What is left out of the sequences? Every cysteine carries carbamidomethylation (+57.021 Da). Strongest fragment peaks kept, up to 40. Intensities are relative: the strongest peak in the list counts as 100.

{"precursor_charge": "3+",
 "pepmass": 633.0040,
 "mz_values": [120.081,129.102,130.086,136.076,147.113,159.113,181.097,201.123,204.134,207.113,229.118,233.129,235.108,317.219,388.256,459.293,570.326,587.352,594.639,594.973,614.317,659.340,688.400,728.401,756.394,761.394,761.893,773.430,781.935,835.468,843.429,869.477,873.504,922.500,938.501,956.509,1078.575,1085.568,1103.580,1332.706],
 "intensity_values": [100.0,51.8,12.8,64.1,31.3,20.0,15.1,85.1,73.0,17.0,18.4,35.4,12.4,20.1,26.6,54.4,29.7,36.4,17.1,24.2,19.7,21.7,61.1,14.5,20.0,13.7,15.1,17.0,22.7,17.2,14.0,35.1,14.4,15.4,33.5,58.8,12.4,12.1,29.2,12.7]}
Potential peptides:
#1 (+42.01)-DLYAM(+15.99)LPISFTQAALGK (very likely)
Precursor error: +10.5 ppm
Intensity explained: 60%
Backbone bonds with an ion: 9 of 16
Observed mass: 1895.990 Da
Residues the ladder does not order: D1-I8
Marked peaks:
y1 147.113
y2 204.134
y3 317.219
y3^2+ 159.113
y4 388.256
y5 459.293
y6 587.352
y7 688.400
y8 835.468
y9 922.500
y1-H2O 129.102
y1-NH3 130.086
y6-NH3 570.326
IS internal 201.123
YA-CO internal 207.113
YA internal 235.108
imm(F) 120.081
imm(Y) 136.076

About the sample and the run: Derived from Borreliella burgdorferi. Sample details: run type: fraction series; strain: B31-5A4; extract: total proteome, high pH reversed-phase fractionation; fraction: fraction 4.